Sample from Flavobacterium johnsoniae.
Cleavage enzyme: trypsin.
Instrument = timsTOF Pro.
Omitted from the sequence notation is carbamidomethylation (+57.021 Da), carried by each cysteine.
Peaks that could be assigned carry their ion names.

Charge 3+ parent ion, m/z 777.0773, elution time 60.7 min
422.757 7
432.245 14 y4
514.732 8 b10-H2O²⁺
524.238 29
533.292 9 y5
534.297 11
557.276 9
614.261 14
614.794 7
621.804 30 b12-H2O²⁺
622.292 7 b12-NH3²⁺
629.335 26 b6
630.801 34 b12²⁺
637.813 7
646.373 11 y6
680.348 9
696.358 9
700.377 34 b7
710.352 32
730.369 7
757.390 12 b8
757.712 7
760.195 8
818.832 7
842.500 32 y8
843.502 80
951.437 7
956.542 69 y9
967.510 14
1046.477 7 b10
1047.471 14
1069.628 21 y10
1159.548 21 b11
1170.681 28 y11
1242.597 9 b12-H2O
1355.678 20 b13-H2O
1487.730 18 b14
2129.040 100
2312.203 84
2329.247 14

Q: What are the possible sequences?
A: RTGTNVAGCELTLNPVITSPTK
Confidence: confident

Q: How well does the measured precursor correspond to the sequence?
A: By calculation the m/z is 777.0775, which means an error of -0.3 ppm.

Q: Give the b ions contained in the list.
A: b6, b7, b8, b10, b11, b12 and b14.

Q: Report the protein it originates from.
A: SprB (sprB, A1E5U5), residues 973 to 994.